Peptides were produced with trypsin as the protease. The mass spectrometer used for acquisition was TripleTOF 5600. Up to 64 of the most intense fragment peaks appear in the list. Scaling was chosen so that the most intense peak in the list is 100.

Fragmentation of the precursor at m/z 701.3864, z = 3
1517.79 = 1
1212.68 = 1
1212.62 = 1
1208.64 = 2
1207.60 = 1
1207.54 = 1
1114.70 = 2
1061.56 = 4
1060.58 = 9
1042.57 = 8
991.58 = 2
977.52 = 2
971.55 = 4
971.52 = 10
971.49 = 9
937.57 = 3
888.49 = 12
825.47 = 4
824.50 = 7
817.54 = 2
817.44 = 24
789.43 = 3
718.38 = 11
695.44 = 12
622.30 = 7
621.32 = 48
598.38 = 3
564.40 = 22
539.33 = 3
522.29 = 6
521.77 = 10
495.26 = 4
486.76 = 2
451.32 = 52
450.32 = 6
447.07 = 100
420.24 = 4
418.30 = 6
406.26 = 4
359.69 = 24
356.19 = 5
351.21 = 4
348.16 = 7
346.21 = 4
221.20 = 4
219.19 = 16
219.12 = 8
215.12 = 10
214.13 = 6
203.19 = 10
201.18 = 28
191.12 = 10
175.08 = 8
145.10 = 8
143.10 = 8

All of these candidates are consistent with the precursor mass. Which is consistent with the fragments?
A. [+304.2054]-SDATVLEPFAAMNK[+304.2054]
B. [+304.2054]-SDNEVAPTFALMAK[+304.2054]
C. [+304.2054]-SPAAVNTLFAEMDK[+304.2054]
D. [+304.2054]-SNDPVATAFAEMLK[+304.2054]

Selected: D, [+304.2054]-SNDPVATAFAEMLK[+304.2054].

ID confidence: near certain, 99%
Peaks accounted for: y1 at 451.32; y2 at 564.40; b3 at 621.32; y3 at 695.44; b5 at 817.44; y4 at 824.50; b7-H2O at 971.52; y6 at 1042.57; b8 at 1060.58; b9 at 1207.60